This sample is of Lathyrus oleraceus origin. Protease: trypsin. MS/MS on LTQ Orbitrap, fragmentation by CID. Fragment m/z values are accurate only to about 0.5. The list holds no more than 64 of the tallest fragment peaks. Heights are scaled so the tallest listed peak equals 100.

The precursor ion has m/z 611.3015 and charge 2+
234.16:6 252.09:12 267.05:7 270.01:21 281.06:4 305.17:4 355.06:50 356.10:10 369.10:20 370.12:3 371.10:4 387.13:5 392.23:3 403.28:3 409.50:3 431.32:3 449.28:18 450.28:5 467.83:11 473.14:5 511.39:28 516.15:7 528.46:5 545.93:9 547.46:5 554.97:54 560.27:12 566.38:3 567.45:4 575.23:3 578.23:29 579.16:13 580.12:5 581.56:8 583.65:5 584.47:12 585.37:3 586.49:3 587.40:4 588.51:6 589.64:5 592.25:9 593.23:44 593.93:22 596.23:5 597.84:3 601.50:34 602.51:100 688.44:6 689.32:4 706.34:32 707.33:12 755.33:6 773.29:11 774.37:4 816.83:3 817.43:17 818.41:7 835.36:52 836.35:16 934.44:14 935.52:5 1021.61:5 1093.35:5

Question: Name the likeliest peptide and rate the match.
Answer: [Acetyl]-ASSVEKEGSASK [99%]

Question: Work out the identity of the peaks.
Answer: {"y2": 234.16, "b3-H2O": 270.01, "y3": 305.17, "b4-H2O": 369.10, "b4": 387.13, "y4": 392.23, "y5": 449.28, "y5 iso1": 450.28, "y9^2+": 467.83, "y10^2+": 511.39, "b5": 516.15, "y11-H2O^2+": 545.93, "y11^2+": 554.97, "y6-H2O": 560.27, "y6": 578.23, "y6 iso1": 579.16, "parent-H2O^2+": 602.51, "y7": 706.34, "y7 iso1": 707.33, "b7-H2O": 755.33, "b7": 773.29, "b7 iso1": 774.37, "y8-H2O": 817.43, "y8": 835.36, "y8 iso1": 836.35, "y9": 934.44, "y9 iso1": 935.52, "y10": 1021.61}